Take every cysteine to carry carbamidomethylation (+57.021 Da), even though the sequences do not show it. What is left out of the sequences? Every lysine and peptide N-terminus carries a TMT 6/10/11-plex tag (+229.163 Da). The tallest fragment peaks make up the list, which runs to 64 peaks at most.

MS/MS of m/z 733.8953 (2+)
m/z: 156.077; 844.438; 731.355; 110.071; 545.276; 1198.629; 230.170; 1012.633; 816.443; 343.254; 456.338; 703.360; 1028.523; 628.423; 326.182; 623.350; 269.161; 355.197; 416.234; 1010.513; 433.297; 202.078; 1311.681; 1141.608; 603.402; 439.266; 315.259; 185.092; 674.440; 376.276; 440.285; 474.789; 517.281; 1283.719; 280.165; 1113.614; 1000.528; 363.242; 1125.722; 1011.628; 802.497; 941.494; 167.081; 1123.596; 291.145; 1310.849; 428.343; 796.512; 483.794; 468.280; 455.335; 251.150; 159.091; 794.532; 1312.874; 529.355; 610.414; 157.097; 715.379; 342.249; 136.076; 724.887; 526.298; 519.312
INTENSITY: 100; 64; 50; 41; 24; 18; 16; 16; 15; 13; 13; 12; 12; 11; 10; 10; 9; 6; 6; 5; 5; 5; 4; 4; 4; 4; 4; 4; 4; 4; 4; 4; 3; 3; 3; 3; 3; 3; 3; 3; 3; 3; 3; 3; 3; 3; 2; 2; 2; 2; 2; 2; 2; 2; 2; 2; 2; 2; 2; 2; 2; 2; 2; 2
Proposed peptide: GEEWLPSLGLH (99%)
Mods: only the fixed ones
Formula: C65[13C]4H104N15[15N]O19
Monoisotopic mass: 1465.7768 Da
Precursor mass error: -0.5 ppm
Intensity explained: 76%
Precursor neutral mass: 1465.776 Da
Termini: one end was not made by the enzyme
Residues the ladder does not order: G1-E2
Peak labels: y1 156.077, y2 269.161, y3 326.182, y4 439.266, y5 526.298, y6 623.350, b2 416.234, b3 545.276, b4 731.355, b5 844.438, b6 941.494, b7 1028.523, b8 1141.608, b9 1198.629, y2-H2O 251.150, b7-H2O 1010.513, b8-H2O 1123.596, a3 517.281, a4 703.360, a5 816.443, a7 1000.528, a8 1113.614, precursor-H2O++ 724.887, internal-PS-CO 157.097, internal-PS-H2O 167.081, internal-PS 185.092, internal-PSLG 355.197, internal-PSLGL 468.280, immonium H 110.071, immonium W 159.091, whole tag 230.170

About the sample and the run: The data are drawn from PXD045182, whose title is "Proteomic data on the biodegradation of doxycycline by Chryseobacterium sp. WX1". Origin (species): Chryseobacterium sp. P567. Recorded for this sample: strain: WX1; material: cells; time: 24 h; medium: doxycycline degradation medium. Cleavage enzyme: trypsin. Instrument used: Orbitrap Exploris 480. Fragmentation used: HCD.